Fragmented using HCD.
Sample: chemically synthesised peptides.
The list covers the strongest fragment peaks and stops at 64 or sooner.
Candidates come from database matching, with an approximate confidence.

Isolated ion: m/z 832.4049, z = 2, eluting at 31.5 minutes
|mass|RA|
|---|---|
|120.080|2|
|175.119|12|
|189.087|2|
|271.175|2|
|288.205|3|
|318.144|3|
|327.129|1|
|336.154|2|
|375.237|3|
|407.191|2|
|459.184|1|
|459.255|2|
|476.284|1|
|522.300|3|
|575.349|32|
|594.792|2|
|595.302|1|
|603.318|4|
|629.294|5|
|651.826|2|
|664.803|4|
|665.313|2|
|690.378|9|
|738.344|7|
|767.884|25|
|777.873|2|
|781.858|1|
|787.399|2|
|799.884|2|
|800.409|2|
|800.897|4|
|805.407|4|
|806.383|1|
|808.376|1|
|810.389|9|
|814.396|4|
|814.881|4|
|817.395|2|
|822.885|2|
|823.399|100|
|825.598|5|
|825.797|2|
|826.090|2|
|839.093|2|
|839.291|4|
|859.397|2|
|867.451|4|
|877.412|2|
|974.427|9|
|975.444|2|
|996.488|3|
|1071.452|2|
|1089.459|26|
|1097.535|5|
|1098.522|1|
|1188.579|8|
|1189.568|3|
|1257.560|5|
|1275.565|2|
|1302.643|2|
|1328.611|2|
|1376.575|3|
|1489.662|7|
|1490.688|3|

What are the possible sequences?
ESQNPFRDDVSTLR
Est. probability: 99%

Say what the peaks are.
823.399 parent-H2O++ | 575.349 y5 | 1089.459 b9 | 767.884 y13++ | 175.119 y1 | 690.378 y6 | 974.427 b8 | 1257.560 b11-H2O | 603.318 y10++ | 805.407 y7 | 288.205 y2 | 120.080 immonium F | 651.826 y11-NH3++ | 859.397 b7 | 459.255 y4-NH3 | 1275.565 b11 | 787.399 y7-H2O | 271.175 y2-NH3 | 1071.452 b9-H2O | 1302.643 y11-NH3 | 189.087 a2 | 327.129 b3-H2O | 476.284 y4 | 459.184 b4

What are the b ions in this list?
b4, b7, b8, b9 and b11.

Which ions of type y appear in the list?
y1, y2, y4, y5, y6, y7, y10 and y13.

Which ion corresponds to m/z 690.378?
Peak m/z 690.378 -> y6: the last 6 residues (DVSTLR), charge 1+.

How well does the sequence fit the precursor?
The calculated m/z is 832.4054, so the error is -0.5 ppm.